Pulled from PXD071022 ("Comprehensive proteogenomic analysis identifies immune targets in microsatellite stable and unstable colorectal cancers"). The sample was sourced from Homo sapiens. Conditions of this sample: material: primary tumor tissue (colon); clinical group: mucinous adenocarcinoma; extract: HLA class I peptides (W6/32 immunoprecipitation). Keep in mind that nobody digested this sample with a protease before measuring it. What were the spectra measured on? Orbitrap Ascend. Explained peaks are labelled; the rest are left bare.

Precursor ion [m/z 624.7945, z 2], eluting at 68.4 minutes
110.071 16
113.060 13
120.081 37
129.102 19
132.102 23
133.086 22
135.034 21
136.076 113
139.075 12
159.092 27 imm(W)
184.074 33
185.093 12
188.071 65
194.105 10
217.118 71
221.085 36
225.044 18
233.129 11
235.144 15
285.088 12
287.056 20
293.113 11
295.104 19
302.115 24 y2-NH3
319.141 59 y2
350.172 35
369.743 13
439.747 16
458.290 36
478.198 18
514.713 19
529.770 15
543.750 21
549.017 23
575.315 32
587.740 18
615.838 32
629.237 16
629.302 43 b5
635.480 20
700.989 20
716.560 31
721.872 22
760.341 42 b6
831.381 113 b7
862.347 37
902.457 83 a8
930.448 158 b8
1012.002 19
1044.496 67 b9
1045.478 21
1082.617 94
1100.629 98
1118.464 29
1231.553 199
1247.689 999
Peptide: RQQTDMAVNW
Confidence: 0.99
Also possible: none found
Modified residues: none
Elemental formula: C52H81N17O17S
Bonds covered: 5 of 9
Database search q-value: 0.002
Protein match: Histone deacetylase 2 (HDAC2, Q92769)
Organism: Homo sapiens
Neutral mass: 1247.574 Da